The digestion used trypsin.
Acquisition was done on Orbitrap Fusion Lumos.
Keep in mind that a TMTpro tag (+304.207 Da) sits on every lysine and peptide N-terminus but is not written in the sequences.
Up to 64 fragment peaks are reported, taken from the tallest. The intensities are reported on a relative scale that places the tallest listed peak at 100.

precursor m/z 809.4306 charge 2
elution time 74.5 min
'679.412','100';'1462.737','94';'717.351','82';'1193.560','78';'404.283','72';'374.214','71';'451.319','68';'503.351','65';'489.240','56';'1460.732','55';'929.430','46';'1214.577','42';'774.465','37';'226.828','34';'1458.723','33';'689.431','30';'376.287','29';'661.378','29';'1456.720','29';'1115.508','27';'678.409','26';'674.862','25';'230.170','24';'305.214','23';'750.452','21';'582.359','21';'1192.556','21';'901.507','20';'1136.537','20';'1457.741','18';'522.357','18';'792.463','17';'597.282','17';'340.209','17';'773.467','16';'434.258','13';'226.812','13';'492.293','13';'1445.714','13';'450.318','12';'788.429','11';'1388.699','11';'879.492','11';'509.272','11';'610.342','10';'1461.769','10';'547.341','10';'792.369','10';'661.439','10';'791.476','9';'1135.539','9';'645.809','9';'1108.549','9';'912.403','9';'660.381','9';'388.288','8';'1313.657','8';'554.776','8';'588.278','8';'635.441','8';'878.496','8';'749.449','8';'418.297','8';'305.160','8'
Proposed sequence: VVWPDLDDAQR [0.99]
Mods: only the fixed ones | Elemental formula: C66[13C]7H113N17[15N]2O22 | Mass error: -1.0 ppm | Explained intensity: 35% | Backbone bonds with an ion: 6 of 10 | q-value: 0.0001 | Neutral mass: 1616.847 Da
Interpreted peaks:
ion	m/z
tag ion	305.214
y3+	374.214
a1+	376.287
b1+	404.283
y4+	489.240
b2+	503.351
a3+	661.439
b3+	689.431
y6+	717.351
b5+	901.507
y8-NH3+	912.403
y8+	929.430
y9+	1115.508
y10+	1214.577